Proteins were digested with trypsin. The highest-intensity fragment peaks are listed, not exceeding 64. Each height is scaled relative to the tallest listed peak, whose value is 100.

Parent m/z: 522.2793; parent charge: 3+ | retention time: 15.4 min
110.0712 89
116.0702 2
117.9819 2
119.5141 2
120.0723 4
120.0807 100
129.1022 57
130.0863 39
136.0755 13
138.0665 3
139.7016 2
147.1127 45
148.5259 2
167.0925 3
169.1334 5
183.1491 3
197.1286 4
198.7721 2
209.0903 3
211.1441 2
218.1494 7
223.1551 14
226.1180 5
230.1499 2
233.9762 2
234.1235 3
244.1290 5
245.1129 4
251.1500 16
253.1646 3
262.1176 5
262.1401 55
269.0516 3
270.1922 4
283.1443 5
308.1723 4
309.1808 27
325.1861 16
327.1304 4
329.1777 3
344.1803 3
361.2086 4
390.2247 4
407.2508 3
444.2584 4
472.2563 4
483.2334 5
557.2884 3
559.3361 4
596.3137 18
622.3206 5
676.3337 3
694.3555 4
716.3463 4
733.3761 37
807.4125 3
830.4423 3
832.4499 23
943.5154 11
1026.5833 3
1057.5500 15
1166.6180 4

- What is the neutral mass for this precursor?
  Taking the proton mass 1.00728 off the m/z and then multiplying by 3 gives 1563.816 Da.

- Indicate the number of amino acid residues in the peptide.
  Residue count: 13.

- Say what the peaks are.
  [(110.07, "immonium H"), (120.08, "immonium F"), (129.10, "y1-H2O"), (130.09, "y1-NH3"), (147.11, "y1"), (183.15, "int(PL-CO)"), (211.14, "int(PL)"), (223.16, "a2"), (234.12, "int(NF-CO)"), (244.13, "y2-H2O"), (245.11, "y2-NH3"), (251.15, "b2"), (262.12, "int(NF)"), (262.14, "y2"), (270.19, "int(LR)"), (325.19, "int(PLN)"), (327.13, "int(PND)"), (344.18, "y3-NH3"), (361.21, "y3"), (390.22, "b3-NH3"), (407.25, "b3"), (472.26, "b8++"), (483.23, "int(RPND)"), (622.32, "y5"), (716.35, "b6-NH3"), (733.38, "b6"), (832.45, "y7"), (943.52, "b8"), (1057.55, "b9")]

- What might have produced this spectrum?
  HLRPNDPLNFVDK (99%)

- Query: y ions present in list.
  y1, y2, y3, y5 and y7.

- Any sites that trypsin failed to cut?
  No.

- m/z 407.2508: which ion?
  Ion b3 is the peak at m/z 407.2508: the first 3 residues (HLR), charge 1+.